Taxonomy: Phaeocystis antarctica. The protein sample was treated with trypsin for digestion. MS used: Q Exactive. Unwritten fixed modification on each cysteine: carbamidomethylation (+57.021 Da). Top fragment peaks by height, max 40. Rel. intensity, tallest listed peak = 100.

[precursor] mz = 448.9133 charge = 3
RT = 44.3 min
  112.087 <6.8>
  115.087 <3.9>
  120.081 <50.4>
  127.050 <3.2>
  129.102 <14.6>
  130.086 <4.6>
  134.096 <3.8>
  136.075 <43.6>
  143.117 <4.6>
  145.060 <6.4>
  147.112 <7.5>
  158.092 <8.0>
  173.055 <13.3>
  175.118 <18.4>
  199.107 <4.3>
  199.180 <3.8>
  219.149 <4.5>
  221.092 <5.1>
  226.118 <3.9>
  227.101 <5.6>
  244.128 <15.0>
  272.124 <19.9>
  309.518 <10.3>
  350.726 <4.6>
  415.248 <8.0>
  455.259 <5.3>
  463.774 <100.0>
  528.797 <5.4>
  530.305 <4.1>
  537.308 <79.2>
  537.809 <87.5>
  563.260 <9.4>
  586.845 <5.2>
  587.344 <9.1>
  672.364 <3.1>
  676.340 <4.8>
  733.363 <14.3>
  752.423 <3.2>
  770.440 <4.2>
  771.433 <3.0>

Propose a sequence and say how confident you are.
DGVFPEK(me3)LNAGR
Posterior probability: 90%

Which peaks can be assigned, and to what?
463.774 -> y8^2; 537.809 -> y9^2 M+1; 537.308 -> y9^2; 120.081 -> Imm-F; 272.124 -> b3; 175.118 -> y1; 244.128 -> a3; 173.055 -> b2; 415.248 -> y7^2; 158.092 -> y1-NH3; 112.087 -> Imm-R-NH3; 145.060 -> a2; 227.101 -> int(PE); 528.797 -> y9-NH3^2; 455.259 -> y8-NH3^2; 586.845 -> y10^2; 350.726 -> y6^2; 199.107 -> int(PE-CO); 530.305 -> y5

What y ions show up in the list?
y1, y5, y6, y7, y8, y9 and y10.

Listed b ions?
b2 and b3.

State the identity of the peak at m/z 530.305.
What appears at m/z 530.305 is y5, namely the last 5 residues (LNAGR), charge 1+.

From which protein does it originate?
Photosystem I reaction center subunit II (psaD, G9FI62), residues 102 to 113.